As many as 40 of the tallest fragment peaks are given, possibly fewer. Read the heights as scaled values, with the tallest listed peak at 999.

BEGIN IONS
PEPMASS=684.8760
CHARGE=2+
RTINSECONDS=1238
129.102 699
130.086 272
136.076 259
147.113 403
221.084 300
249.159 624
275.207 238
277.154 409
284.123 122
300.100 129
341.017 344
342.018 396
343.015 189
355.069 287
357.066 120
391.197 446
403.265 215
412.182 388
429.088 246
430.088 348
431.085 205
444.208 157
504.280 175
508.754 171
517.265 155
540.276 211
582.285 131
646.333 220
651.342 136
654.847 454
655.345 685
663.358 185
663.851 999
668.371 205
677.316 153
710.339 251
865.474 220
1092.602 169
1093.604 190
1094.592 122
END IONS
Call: IYNILTPEQKK + a sodium ion in place of a proton (+21.982 Da) (site open)
How sure: very likely
Not ruled out: n/a
From protein: Periplasmic chaperone Spy (spy, Q8XDZ4)
Protein positions: 126-136
Protein's organism: Escherichia coli
Measured neutral mass: 1367.737 Da
Annotated peaks: 129.102 (y1-H2O+); 130.086 (y1-NH3+); 136.076 (Y immonium); 147.113 (y1+); 249.159 (a2+); 275.207 (y2+); 277.154 (b2+); 391.197 (b3+); 403.265 (y3+); 504.280 (b4+); 651.342 (y5+); 865.474 (y7+); 1092.602 (y9+); 1093.604 (y9+ 13C)

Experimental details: Derived from Escherichia coli. The proteins were cleaved with trypsin. Note that the instrument was Orbitrap Astral.